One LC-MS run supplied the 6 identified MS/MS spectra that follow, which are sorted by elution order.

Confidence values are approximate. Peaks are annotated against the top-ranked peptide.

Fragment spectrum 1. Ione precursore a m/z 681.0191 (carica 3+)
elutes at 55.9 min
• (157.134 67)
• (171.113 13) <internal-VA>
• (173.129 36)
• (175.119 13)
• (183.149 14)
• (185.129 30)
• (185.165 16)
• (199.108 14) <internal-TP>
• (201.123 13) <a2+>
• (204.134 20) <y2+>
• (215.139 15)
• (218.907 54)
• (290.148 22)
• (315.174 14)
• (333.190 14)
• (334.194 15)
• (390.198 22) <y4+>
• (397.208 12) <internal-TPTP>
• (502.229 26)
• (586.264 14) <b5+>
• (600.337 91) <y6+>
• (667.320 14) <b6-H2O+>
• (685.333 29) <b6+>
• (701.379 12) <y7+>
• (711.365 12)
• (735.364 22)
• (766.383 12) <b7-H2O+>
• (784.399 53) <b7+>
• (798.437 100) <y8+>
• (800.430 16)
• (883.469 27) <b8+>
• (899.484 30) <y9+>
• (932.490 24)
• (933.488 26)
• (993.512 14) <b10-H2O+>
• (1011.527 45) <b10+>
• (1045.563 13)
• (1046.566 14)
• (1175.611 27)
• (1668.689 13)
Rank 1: EVGHYVVVAGMTPTPLGEGK
Certainty: almost certain
Other candidates: -

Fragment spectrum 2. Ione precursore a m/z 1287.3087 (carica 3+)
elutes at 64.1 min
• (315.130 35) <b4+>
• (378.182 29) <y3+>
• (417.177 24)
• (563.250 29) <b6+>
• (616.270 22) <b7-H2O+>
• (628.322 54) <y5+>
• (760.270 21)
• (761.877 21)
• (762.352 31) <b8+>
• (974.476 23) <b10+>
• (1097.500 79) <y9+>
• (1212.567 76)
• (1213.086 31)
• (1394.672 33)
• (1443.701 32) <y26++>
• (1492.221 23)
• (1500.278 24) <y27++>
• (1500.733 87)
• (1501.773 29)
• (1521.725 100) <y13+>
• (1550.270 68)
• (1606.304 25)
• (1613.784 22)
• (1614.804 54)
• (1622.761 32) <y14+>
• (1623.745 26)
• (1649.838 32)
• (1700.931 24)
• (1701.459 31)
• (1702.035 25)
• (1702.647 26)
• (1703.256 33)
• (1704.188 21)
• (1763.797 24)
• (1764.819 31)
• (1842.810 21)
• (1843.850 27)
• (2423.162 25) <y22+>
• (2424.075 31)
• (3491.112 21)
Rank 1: GAADFTAQVIVLNHPGQIANGYTPVLDC[+57.0215]HTAHIAC[+57.0215]K
Certainty: highly likely
Other candidates: -

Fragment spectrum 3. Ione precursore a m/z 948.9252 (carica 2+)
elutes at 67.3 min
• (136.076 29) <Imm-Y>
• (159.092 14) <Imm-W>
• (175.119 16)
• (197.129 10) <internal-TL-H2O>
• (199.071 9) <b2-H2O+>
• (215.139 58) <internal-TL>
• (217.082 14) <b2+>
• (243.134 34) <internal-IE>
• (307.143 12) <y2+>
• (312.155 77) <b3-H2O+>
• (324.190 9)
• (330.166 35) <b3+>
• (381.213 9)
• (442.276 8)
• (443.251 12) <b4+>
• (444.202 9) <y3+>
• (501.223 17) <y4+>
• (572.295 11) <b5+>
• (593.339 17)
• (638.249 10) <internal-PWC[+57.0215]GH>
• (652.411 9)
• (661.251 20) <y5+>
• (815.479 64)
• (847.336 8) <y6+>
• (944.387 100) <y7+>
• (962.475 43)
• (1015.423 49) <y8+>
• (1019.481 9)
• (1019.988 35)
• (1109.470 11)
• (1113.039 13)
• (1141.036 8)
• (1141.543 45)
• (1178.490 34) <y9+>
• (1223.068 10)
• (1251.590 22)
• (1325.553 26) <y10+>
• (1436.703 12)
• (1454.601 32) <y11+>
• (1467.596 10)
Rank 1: DTLIEFYAPWC[+57.0215]GHC[+57.0215]K
Certainty: almost certain
Other candidates: -

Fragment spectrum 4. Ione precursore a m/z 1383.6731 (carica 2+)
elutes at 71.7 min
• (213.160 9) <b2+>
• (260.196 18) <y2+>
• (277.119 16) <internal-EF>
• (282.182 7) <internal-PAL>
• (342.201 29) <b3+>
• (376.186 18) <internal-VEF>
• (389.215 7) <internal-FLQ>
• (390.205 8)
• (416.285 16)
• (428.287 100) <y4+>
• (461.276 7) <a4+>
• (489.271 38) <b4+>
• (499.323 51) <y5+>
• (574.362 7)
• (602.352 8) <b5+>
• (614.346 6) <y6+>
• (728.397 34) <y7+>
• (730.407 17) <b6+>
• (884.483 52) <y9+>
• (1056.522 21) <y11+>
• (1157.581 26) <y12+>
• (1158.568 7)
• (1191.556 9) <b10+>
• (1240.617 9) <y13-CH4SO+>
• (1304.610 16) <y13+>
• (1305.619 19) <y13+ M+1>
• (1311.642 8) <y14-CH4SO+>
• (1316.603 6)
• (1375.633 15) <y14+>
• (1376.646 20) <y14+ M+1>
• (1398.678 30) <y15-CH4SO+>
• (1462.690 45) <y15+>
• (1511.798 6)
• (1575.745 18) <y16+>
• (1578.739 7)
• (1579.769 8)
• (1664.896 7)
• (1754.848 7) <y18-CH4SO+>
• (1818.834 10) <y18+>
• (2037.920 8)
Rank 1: IVEFLQSMNEISAM[+15.9949]TGDGVNDAPALK
Certainty: almost certain
Other candidates: -

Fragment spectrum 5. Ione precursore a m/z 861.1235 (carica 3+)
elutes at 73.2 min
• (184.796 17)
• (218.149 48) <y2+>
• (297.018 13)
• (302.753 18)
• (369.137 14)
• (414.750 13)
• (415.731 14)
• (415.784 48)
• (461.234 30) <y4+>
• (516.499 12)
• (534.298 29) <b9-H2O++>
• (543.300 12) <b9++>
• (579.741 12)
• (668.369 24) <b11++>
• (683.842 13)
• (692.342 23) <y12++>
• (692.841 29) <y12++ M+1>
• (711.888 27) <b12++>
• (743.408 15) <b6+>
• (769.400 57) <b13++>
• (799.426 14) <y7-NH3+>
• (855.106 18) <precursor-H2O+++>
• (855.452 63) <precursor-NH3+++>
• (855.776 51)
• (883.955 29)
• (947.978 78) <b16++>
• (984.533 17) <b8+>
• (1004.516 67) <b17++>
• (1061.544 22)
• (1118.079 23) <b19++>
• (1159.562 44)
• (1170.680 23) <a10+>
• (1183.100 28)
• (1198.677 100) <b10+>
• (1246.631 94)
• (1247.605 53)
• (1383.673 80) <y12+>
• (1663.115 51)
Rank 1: RKLESELQTLHSDLDELLNEAK
Certainty: almost certain
Other candidates: -

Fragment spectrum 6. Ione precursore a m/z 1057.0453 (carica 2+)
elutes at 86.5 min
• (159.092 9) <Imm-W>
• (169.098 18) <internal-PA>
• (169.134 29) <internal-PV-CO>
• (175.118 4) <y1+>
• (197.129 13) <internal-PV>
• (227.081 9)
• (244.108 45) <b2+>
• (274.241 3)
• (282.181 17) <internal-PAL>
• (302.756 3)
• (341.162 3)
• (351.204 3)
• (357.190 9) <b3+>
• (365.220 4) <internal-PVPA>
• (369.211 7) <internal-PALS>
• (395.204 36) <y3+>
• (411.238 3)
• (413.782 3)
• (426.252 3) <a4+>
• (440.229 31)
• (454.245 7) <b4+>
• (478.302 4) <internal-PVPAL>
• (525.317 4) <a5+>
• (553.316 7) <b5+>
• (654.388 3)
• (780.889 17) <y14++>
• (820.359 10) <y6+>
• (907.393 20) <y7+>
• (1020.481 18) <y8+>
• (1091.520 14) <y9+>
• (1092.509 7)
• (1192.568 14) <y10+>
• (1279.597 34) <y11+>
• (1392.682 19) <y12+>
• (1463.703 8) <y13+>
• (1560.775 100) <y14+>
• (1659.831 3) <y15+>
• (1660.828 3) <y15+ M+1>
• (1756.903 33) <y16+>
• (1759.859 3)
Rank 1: WGIPVPALSTALSFYDGYR
Certainty: almost certain
Other candidates: -

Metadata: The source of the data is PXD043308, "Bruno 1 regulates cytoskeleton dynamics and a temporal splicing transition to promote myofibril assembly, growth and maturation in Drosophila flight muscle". Sample: Drosophila melanogaster. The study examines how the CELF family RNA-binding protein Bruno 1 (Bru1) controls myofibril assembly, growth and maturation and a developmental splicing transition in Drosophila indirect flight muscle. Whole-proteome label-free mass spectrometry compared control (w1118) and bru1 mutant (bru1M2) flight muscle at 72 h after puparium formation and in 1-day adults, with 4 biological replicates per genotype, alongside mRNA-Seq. Dissected flight muscle (30 flies per sample) processed with iST kit (trypsin); peptides separated on 25 cm C18 nanoLC column, 100 min gradient; Q Exactive HF, data-dependent top-10 acquisition, label-free. Conditions of this sample: material: flight muscle. The digest was prepared with trypsin. The spectra come from Q Exactive HF, and fragmentation was by HCD.